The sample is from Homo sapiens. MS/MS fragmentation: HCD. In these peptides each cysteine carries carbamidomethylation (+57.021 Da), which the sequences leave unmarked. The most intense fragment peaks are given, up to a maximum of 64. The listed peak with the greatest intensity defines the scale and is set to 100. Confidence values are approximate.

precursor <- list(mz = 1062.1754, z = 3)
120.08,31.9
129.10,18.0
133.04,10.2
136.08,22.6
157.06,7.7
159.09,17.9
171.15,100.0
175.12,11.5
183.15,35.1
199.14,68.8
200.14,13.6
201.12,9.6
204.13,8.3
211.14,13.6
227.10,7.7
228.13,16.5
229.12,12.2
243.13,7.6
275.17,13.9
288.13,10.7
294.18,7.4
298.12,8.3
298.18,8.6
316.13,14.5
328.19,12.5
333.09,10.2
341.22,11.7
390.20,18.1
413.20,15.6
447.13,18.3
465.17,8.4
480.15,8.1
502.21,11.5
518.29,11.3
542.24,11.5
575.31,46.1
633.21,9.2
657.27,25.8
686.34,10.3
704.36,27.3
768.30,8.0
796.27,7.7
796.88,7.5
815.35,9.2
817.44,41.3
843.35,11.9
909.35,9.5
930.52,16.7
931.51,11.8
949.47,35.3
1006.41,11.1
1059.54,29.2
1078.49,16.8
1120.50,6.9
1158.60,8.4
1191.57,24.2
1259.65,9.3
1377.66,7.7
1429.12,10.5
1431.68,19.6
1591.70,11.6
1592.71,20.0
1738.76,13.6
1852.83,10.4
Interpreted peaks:
mz,ion
120.08,imm(F)
129.10,y1-H2O+
133.04,imm(C(cam))
136.08,imm(Y)
159.09,imm(W)
171.15,a2+
183.15,PI-CO internal
199.14,b2+
201.12,IS internal
204.13,y2+
211.14,PI internal
227.10,EP internal
229.12,VE internal
243.13,EI internal
275.17,y3+
298.18,PIS internal
328.19,b3+
333.09,CGD internal
390.20,y4+
413.20,PISD internal
447.13,SDED internal
465.17,DWY internal
480.15,FCGD internal
518.29,y5+
542.24,PISDE internal
575.31,y6+
657.27,PISDED internal
686.34,y7-H2O+
704.36,y7+
817.44,y8+
930.52,y9+
Peptide call: VVEPISDEDWYLFCGDTVEILEGKDAGK (90%)
Modified residues: only the fixed ones
Calculated monoisotopic mass: 3183.4958 Da
Precursor error: +2.7 ppm
Share of listed intensity explained: 61%
Bonds covered: 10 of 27
Protein match: Large ribosomal subunit protein uL24m (MRPL24, Q96A35)
Organism: Homo sapiens
Order taken from the database: P4-E19, G27-K28